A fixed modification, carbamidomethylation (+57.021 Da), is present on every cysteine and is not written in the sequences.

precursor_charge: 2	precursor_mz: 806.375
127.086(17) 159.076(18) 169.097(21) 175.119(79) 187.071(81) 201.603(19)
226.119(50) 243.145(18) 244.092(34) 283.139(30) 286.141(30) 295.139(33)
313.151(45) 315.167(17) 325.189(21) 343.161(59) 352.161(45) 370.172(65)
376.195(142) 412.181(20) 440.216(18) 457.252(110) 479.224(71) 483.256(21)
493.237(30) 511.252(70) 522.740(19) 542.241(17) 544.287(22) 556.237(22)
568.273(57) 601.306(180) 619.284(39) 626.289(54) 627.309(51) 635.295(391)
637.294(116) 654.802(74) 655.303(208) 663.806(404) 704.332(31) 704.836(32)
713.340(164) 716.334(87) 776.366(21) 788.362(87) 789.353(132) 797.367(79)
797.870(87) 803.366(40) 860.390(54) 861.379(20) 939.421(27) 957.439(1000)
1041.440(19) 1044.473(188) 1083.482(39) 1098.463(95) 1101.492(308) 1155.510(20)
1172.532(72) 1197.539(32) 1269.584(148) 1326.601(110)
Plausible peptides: {"GEVGPAGSPGSN[+0.9840]GSPGQR": "confident"}
Intensity explained: 86% | Bond coverage: 14 of 17 | Species: Mus musculus | Measured neutral mass: 1610.735 Da | Stretches of unproven order: G1-E2, P15-Q17
Fragment ions:
957.439	y10
663.806	y15++
635.295	y14++
1101.492	y12
655.303	b8
1044.473	y11
601.306	y6
713.340	y16++
1269.584	y14
637.294	b8-H2O
1326.601	y15
457.252	y4
797.870	parent-H2O++ M+1
716.334	y7
187.071	b2
175.119	y1
797.367	parent-H2O++
654.802	y15-H2O++
1172.532	y13
479.224	y10++
511.252	b6
370.172	SPGQ internal
343.161	b4
568.273	b7
860.390	y9
626.289	y14-H2O++
627.309	a8
226.119	GPA internal
313.151	PAGS internal
803.366	y8
1083.482	y12-H2O
704.836	y16-H2O++ M+1
704.332	y16-H2O++
286.141	b3
493.237	b6-H2O
283.139	PGQ internal
939.421	y10-H2O
544.287	y5
169.097	PA internal
483.256	a6
325.189	VGPA internal
522.740	y11++
159.076	a2
440.216	b5
315.167	a4
542.241	y12-H2O++

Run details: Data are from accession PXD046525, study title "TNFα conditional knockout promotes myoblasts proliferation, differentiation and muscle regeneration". The sample material stems from Mus musculus. Conditions of this sample: material: primary myoblasts; genotype: floxed control (Tnf flox); time: 2 days differentiation; extract: cytoplasmic protein fraction. Enzymatic digestion was performed using trypsin. The spectra come from Orbitrap Exploris 480, and fragmentation was by HCD.